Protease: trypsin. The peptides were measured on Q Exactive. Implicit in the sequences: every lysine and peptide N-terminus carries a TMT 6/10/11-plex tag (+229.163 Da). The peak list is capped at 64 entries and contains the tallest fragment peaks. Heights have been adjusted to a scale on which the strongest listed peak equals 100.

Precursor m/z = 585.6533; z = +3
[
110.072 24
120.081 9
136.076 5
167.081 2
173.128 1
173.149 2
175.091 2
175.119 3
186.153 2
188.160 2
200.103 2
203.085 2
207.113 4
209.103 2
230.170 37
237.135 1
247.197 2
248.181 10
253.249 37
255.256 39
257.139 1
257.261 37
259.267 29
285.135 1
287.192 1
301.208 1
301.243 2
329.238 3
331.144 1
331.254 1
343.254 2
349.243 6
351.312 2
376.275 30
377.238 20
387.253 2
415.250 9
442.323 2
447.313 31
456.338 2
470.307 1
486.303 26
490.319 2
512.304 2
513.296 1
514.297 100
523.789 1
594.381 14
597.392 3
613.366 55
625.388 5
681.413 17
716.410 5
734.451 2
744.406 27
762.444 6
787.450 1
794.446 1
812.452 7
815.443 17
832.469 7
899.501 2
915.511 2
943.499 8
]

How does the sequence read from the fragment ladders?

A neutral mass of 1753.938 Da follows from the precursor at m/z 585.6533 with charge 3+.

The y ladder begins at 19.018 (water plus a proton) and is read from the C-terminus:
y1 376.275: +357.257 = K(+229.16)
y2 447.313: +71.038 = A
y3 594.381: +147.068 = F
y4 681.413: +87.032 = S
y5 812.452: +131.039 = M
Last y -> MH+ (whole peptide): 942.49 = a gap of unknown composition

The b ions, taken from the N-terminus, build up from a proton (1.007):
b1 377.238: +376.231 = F with the terminal +229.16
b2 514.297: +137.059 = H
b3 613.366: +99.069 = V
b4 744.406: +131.040 = M
b5 815.443: +71.037 = A
b6 943.499: +128.056 = Q

Assigned peptide FHVMAQMSFAK, theoretical mass 1753.941 Da.

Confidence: 99%
Fragment annotation: 376.275: y1, 447.313: y2, 594.381: y3, 681.413: y4, 812.452: y5, 377.238: b1, 514.297: b2, 613.366: b3, 744.406: b4, 815.443: b5, 943.499: b6, 794.446: y5-H2O, 349.243: a1, 486.303: a2, 716.410: a4, 787.450: a5, 915.511: a6, 175.091: int MA-CO, 200.103: int AQ, 203.085: int MA, 237.135: int HV, 331.144: int MAQ, 110.072: imm H, 120.081: imm F, 230.170: tag ion